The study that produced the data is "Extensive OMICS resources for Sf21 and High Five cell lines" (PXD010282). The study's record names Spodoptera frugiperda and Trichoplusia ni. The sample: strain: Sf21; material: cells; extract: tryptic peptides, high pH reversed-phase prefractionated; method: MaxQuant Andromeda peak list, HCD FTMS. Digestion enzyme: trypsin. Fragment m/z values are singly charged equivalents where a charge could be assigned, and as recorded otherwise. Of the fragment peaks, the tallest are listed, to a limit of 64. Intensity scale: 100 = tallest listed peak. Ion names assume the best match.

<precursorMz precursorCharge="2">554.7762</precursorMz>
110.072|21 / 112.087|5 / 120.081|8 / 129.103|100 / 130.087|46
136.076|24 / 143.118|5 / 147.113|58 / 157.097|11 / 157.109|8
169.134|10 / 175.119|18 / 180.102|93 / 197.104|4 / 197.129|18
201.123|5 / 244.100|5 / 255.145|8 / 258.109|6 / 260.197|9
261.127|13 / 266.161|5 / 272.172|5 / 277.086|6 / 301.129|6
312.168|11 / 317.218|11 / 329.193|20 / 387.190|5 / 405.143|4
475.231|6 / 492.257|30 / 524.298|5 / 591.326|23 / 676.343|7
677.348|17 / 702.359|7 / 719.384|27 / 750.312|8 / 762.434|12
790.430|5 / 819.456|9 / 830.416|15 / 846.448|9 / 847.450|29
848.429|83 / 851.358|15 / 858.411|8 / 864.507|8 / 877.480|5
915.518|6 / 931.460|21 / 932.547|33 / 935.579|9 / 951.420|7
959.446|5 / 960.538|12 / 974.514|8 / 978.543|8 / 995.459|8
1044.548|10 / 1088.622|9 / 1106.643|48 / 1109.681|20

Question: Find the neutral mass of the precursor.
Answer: In daltons, 1107.538, from (m/z − 1.00728) × 2.

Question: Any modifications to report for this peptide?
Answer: Yes, this peptide carries oxidation on M2.

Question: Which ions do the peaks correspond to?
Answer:
- 175.119: y1 +R
- 272.172: y2 +P
- 329.193: y3 +G
- 492.257: y4 +Y
- 591.326: y5 +V
- 719.384: y6 +Q
- 848.429: y7 +E
- 995.459: y8 +M(+15.99)
- 261.127: b2 +IM(+15.99)
- 157.109: y1-H2O
- 255.145: y2-NH3
- 312.168: y3-NH3
- 475.231: y4-NH3
- 702.359: y6-NH3
- 830.416: y7-H2O
- 931.460: y8-CH4SO
- 197.129: b2-CH4SO
- 405.143: internal-M(+15.99)EQ
- 112.087: immonium R-NH3
- 136.076: immonium Y

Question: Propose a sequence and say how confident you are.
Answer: IM(+15.99)EQVYGPR, secure

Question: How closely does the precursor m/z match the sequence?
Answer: Theory gives m/z 554.7764; the error is then -0.4 ppm.

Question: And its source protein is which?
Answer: Structural maintenance of chromosomes protein 6 (LOC118272443, A0A9R0EMA1, Spodoptera frugiperda), residues 513 to 521.